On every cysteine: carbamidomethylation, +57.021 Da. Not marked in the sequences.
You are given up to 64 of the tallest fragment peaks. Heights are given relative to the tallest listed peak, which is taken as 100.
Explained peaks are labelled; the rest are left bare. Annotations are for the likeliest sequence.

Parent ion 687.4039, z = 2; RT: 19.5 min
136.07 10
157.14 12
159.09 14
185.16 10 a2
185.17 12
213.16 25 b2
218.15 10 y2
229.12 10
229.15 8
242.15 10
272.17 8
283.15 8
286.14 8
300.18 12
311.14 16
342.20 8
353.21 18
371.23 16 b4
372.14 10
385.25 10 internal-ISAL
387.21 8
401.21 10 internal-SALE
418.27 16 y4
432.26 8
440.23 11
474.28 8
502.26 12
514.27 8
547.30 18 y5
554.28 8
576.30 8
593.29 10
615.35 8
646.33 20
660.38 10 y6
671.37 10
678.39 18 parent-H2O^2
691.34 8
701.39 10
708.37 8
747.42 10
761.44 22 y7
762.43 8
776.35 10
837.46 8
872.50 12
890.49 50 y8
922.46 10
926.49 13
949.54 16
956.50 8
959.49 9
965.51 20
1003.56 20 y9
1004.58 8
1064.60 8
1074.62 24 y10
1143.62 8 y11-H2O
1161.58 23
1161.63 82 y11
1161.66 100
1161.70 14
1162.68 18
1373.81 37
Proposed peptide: VISALETLESLAK (prob. 99%)
Monoisotopic mass: 1372.7813 Da
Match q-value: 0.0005
Protein: RH1 domain-containing protein (A0A0K0DXG3)
Location: 69-81
Protein's organism: Strongyloides stercoralis
Observed mass: 1372.793 Da
Order not shown by the fragments: V1-I2, S10-L11, A12-K13

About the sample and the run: The origin of the sample is Strongyloides stercoralis. Conditions of this sample: material: infective third-stage larvae (iL3); time: 3 days agar plate culture; extract: RapiGest SF in TEAB lysate, tryptic digest. Digest: trypsin. MS/MS acquired on TripleTOF 5600.